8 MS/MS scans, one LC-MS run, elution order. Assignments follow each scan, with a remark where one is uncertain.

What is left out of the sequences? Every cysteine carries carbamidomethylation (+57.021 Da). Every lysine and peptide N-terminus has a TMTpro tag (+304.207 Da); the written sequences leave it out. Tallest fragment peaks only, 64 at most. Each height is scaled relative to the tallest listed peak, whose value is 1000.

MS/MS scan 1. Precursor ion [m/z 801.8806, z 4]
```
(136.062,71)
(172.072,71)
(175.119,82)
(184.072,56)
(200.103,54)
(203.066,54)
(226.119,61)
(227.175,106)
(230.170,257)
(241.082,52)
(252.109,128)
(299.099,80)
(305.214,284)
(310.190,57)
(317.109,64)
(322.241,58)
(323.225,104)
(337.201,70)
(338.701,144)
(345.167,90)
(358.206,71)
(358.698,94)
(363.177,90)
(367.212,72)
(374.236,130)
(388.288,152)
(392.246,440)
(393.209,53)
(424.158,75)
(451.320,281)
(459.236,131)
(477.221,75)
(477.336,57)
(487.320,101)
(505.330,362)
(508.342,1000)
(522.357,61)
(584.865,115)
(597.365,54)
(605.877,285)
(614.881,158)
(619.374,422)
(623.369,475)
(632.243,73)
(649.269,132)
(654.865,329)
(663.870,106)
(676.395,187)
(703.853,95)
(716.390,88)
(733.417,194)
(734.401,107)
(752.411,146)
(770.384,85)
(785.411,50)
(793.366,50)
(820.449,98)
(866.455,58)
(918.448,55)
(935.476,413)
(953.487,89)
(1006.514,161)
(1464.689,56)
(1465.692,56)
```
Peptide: SLNGGSDAQESNHPQHNGDSNEDGK with an M+2 precursor, probability 0.95
Fragment matches: int. NG 172.072; int. AQ 200.103; int. SD 203.066; int. PQ 226.119; int. NH 252.109; int. DSN-H2O 299.099; tag ion 305.214; int. DSN 317.109; int. HPQ 363.177; b1 392.246; int. HNGD 424.158; y1 451.320; int. NHPQ 477.221; a2 477.336; b2-H2O 487.320; b2 505.330; y2 508.342; b3 619.374; y3 623.369; int. PQHNGD 649.269; b4 676.395; b5-NH3 716.390; b5 733.417; y4-H2O 734.401; y4 752.411; b6 820.449; y5 866.455; b7-NH3 918.448; b7 935.476; y6 953.487; b8 1006.514; b12 1464.689; b12 M+1 1465.692

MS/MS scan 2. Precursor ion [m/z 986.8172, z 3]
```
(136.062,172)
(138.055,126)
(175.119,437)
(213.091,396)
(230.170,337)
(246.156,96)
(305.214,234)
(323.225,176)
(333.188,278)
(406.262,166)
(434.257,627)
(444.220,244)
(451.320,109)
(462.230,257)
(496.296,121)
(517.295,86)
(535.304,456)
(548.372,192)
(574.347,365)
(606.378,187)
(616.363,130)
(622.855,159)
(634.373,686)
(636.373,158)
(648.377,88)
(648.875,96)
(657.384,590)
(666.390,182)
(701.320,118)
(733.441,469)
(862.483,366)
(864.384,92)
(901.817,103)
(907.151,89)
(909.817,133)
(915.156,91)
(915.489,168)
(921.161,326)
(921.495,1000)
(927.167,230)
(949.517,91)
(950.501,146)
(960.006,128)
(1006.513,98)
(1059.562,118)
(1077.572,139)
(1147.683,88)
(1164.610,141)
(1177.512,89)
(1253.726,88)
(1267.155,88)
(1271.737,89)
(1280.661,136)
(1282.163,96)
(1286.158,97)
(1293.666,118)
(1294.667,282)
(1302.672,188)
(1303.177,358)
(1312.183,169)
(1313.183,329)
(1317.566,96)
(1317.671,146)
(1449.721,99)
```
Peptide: ETVVESQSSQS(+79.97)PS(+79.97)PKRESAR with an M+1 precursor, probability 0.75 or ETVVESQSS(+79.97)QSPS(+79.97)PKRESAR with an M+1 precursor, probability 0.15
The peaks do not settle the modification site.
Fragment matches under the best match: y1 175.119; y2 246.156; tag ion 305.214; y3 333.188; a1 406.262; b1 434.257; y4-H2O 444.220; y4 462.230; b2-H2O 517.295; b2 535.304; y7++ 574.347; a3 606.378; b3-H2O 616.363; b3 634.373; y9-H3PO4++ 657.384; b4 733.441; b5 862.483; b6 949.517; b7-H2O 1059.562; b7 1077.572; y7 1147.683; b8 1164.610

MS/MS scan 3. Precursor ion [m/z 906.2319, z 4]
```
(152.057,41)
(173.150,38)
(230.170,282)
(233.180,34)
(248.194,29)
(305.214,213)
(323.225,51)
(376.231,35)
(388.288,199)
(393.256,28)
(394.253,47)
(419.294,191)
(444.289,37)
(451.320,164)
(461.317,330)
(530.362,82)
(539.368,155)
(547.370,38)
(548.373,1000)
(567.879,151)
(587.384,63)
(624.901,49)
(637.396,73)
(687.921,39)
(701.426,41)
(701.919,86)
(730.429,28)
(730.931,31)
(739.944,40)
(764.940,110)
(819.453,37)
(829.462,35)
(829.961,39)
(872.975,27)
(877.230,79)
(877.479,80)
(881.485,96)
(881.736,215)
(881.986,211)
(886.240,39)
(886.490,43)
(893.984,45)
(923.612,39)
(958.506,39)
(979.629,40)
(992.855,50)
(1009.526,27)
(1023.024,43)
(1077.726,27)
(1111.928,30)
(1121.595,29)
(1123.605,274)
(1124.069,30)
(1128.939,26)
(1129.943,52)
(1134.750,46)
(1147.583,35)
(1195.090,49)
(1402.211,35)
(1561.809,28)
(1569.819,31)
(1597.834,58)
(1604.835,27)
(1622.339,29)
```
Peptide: RPPKGEEGS(+79.97)EEEETENGPKPK with an M+1 precursor, probability 0.99
Fragment matches: tag ion 305.214; y1 451.320; b1 461.317; y2-H2O 530.362; y4++ 539.368; y2 548.373; y5++ 567.879; int. PKG 587.384; y6++ 624.901; b6++ 637.396; int. NGPK 701.426; b7++ 701.919; b8++ 730.429; b8++ M+1 730.931; y8++ 739.944; b9-H3PO4++ 764.940; b10-H3PO4++ 829.462; b10-H3PO4++ M+1 829.961; precursor-H3PO4++++ 881.485; precursor-H3PO4++++ M+1 881.736; precursor-H3PO4++++ M+2 881.986; b11-H3PO4++ 893.984; b12-H3PO4++ 958.506; b13-H3PO4++ 1023.024; y4 1077.726; y5 1134.750; b16-H3PO4++ 1195.090

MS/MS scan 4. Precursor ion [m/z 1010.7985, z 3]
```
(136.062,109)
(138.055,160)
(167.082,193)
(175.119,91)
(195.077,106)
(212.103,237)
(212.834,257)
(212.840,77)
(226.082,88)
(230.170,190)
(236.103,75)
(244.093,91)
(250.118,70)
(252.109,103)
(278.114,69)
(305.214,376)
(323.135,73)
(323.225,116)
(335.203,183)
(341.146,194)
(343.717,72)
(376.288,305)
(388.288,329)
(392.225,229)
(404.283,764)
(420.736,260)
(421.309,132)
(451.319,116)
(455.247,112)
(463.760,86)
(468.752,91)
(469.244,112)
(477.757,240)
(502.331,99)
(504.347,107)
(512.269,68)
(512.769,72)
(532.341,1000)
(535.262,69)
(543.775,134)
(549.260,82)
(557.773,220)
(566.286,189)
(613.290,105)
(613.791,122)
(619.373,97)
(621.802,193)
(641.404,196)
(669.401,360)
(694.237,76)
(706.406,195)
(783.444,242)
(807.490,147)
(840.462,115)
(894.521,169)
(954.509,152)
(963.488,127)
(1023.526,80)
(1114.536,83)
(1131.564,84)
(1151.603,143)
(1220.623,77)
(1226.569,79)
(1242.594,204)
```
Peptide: VQHNGNCQPNEES(+79.97)PCSKADAV with an M+1 precursor, probability 0.98
Fragment matches: int. PN 212.103; int. NE-H2O 226.082; int. NE 244.093; int. HN 252.109; tag ion 305.214; int. PNE-H2O 323.135; b3++ 335.203; int. PNE 341.146; a1 376.288; b4++ 392.225; b1 404.283; b5++ 420.736; b6-H2O++ 468.752; b6-NH3++ 469.244; b6++ 477.757; a2 504.347; b2 532.341; b7-NH3++ 549.260; b7++ 557.773; b8-NH3++ 613.290; b8-NH3++ M+1 613.791; int. KAD 619.373; b8++ 621.802; a3 641.404; b3 669.401; int. SKAD 706.406; b4 783.444; y5 807.490; b5 840.462; y6 894.521; b6 954.509; int. PCSKAD 963.488; b7 1114.536; y8 1151.603; y9-H3PO4 1220.623; b8 1242.594

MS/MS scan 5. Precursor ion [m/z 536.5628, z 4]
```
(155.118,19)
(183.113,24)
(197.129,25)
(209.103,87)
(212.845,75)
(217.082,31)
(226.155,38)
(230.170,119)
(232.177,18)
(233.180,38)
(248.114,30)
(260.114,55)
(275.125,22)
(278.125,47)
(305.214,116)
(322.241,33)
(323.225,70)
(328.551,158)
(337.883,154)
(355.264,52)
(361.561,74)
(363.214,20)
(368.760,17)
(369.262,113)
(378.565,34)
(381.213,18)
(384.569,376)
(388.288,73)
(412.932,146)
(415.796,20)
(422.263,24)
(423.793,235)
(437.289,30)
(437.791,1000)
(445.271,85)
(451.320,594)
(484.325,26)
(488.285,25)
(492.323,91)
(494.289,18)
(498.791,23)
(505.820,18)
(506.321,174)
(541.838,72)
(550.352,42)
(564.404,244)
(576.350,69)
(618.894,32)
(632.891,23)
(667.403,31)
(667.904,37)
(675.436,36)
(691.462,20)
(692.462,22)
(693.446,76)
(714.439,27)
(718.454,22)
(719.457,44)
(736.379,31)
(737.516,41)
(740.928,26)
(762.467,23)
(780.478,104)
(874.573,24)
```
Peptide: KHHAS(+79.97)ISELK with an M+1 precursor, probability 0.99
Fragment matches: int. HA 209.103; int. SE 217.082; int. HH 275.125; tag ion 305.214; b3+++ 337.883; b4+++ 361.561; b1++ 369.262; b2++ 437.791; y1 451.320; b3++ 506.321; b4++ 541.838; y2 564.404; b5-H3PO4++ 576.350; b6-H3PO4++ 632.891; y3-H2O 675.436; y3 693.446; b1 737.516; b8-H3PO4++ 740.928; y4-H2O 762.467; y4 780.478; b2 874.573

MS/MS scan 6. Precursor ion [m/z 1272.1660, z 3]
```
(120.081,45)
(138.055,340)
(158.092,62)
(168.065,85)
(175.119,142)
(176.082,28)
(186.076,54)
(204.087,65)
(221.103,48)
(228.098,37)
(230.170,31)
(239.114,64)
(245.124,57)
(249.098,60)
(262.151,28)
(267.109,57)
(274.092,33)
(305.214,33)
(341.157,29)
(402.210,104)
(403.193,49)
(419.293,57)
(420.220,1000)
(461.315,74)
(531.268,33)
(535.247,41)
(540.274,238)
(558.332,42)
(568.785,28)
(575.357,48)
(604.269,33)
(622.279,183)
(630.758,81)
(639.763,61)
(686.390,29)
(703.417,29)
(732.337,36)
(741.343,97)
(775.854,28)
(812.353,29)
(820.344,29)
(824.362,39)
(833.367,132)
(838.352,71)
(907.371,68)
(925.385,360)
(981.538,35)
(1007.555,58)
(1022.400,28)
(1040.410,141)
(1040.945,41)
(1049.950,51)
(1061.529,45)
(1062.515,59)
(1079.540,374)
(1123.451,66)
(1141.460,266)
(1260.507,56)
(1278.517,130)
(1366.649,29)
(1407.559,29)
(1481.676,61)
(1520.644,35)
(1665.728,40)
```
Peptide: RNAGSSSDGTEDS(+79.97)DFS(+79.97)TDLEHTDSSESDGTSR with an M+1 precursor, probability 0.50 or RNAGSSSDGTEDS(+79.97)DFST(+79.97)DLEHTDSSESDGTSR with an M+1 precursor, probability 0.50
The peaks do not settle the modification site.
Fragment matches under the best match: imm. F 120.081; y1-NH3 158.092; y1 175.119; int. HT-H2O 221.103; int. HT 239.114; y2-NH3 245.124; int. EH-H2O 249.098; y2 262.151; int. EH 267.109; tag ion 305.214; y4-H2O 402.210; y4-NH3 403.193; y4 420.220; b1 461.315; b8-H2O++ 531.268; y5 535.247; b8++ 540.274; b2-NH3 558.332; b9++ 568.785; b2 575.357; y6-H2O 604.269; y6 622.279; y12-H2O++ 630.758; y12++ 639.763; b4-NH3 686.390; b4 703.417; b12-H2O++ 732.337; b12++ 741.343; b13-H3PO4++ 775.854; y8-H2O 820.344; b14-H3PO4++ 833.367; y8 838.352; y9-H2O 907.371; y9 925.385; y10-H2O 1022.400; y10 1040.410; b8-H2O 1061.529; b8-NH3 1062.515; b8 1079.540; y11-H2O 1123.451; y11 1141.460; y12-H2O 1260.507; y12 1278.517; b11 1366.649; y13 1407.559; b12 1481.676; y14 1520.644; b14-H3PO4 1665.728

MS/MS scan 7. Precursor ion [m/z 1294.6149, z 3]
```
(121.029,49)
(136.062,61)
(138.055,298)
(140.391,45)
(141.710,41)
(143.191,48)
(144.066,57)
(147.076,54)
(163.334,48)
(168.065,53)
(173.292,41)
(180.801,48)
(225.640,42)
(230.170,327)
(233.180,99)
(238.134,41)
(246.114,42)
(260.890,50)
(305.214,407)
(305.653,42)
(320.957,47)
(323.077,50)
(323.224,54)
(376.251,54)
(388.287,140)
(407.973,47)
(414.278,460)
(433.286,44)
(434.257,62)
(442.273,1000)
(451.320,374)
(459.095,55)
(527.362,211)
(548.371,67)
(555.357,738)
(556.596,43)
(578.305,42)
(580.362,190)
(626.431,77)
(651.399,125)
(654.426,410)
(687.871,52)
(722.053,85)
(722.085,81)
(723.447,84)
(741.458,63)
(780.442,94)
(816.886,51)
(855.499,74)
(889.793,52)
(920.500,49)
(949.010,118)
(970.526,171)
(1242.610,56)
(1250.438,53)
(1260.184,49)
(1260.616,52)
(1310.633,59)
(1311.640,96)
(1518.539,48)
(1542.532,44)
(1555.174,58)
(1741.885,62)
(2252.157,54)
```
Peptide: HIVSNDS(+79.97)SDSDDEAQGPKGTENEEAEK with an M+1 precursor, probability 0.40 or HIVSNDSS(+79.97)DSDDEAQGPKGTENEEAEK with an M+1 precursor, probability 0.30 or HIVSNDSSDS(+79.97)DDEAQGPKGTENEEAEK with an M+1 precursor, probability 0.25
The peaks do not settle the modification site.
Fragment matches under the best match: tag ion 305.214; a1 414.278; b1 442.273; y1 451.320; a2 527.362; b2 555.357; y2 580.362; a3 626.431; y3 651.399; b3 654.426; b4-H2O 723.447; b4 741.458; y4 780.442; b5 855.499; y11++ 920.500; y12++ 949.010; b6 970.526; y9 1310.633; y9 M+1 1311.640

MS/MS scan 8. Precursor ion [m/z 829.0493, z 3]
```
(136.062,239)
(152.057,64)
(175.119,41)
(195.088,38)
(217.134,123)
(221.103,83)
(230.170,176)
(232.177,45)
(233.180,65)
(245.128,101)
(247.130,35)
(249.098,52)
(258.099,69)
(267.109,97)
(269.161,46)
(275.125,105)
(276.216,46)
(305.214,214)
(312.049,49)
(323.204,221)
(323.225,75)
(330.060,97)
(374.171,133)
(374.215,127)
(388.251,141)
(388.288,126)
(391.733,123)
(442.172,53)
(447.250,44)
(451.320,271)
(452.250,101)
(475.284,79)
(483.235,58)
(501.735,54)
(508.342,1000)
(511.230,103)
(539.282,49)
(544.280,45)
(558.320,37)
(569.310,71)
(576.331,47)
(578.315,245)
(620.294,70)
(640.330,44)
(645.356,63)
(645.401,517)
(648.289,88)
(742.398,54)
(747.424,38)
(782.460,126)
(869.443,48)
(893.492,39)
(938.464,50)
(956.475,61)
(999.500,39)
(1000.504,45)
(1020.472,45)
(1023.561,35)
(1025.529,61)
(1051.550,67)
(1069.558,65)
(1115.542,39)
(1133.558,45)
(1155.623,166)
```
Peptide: M(+15.99)STS(+79.97)QNS(+79.97)IPFEHHGK with an M+1 precursor, probability 0.75 or M(+15.99)ST(+79.97)S(+79.97)QNSIPFEHHGK with an M+1 precursor, probability 0.05
The peaks do not settle the modification site.
Fragment matches under the best match: int. HG 195.088; int. PF-CO 217.134; int. PF 245.128; int. HH-CO 247.130; int. EH-H2O 249.098; int. EH 267.109; int. HH 275.125; tag ion 305.214; y3++ 323.204; int. PFE 374.171; y4++ 391.733; y5-H2O++ 447.250; y1 451.320; b1 452.250; b2-CH4SO 475.284; y2 508.342; int. PFEH 511.230; b2 539.282; y7-H2O++ 569.310; b3-CH4SO 576.331; y7++ 578.315; b3 640.330; y3 645.401; int. PFEHH 648.289; y4 782.460; y5-H2O 893.492; y7 1155.623

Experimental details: Taxon: Mus musculus. The study looks for mechanisms of therapeutic escape in CRLF2-rearranged Ph-like acute lymphoblastic leukemia patient-derived xenografts treated in vivo with the JAK inhibitor ruxolitinib. Leukemia cells harvested at five treatment timepoints from two xenograft models were combined in one TMT16 phosphoproteomics pool. The pool was fractionated, and each run is one fraction. Conditions of this sample: run type: fraction series; material: leukemia cells from xenograft; health: CRLF2-rearranged Ph-like B-cell acute lymphoblastic leukemia; treatment: ruxolitinib in vivo; extract: TiO2 phosphopeptide enrichment; mixed channels: ruxolitinib 0, 3, 7, 28, 56 days in two xenograft models; fraction: 2. Enzymatic digestion was performed using trypsin. Instrument = Q Exactive HF; fragmentation = HCD.